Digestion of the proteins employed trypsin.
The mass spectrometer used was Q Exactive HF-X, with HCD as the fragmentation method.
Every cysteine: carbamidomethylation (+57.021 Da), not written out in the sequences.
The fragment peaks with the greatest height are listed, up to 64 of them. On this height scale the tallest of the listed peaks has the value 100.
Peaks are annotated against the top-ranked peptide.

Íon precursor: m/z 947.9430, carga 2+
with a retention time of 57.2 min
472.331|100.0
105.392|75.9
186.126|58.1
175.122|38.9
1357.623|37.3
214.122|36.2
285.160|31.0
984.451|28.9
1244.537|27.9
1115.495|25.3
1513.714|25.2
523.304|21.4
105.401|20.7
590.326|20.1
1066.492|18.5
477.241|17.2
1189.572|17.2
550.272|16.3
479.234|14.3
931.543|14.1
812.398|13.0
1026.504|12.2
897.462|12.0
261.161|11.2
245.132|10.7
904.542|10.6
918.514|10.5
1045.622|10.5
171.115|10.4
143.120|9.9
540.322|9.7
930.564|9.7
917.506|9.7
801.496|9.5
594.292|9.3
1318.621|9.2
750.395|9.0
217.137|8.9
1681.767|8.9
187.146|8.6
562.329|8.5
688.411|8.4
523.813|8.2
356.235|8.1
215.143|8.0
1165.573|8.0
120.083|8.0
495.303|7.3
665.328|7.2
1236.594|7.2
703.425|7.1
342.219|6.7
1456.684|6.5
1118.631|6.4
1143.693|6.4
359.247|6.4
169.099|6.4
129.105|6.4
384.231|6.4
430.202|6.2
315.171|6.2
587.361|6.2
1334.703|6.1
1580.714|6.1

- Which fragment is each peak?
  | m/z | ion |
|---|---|
| 186.126 | a2 |
| 214.122 | b2 |
| 477.241 | EFSI internal |
| 1189.572 | y10 |
| 550.272 | y5 |
| 479.234 | y4 |
| 1026.504 | y9 |
| 897.462 | y8 |
| 261.161 | y2 |
| 1318.621 | y11 |
| 750.395 | y7 |
| 1681.767 | y14 |
| 120.083 | imm(F) |
| 129.105 | y1-18 |
| 430.202 | b4 |
| 315.171 | b3 |
| 1580.714 | y13 |

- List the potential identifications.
  NVTDFEYEFSIASMNK
Assignment confidence: 0.99

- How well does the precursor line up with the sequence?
  Error in ppm: +13.7 (calculated m/z 947.9300).

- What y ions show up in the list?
  y2, y4, y5, y7, y8, y9, y10, y11, y13 and y14.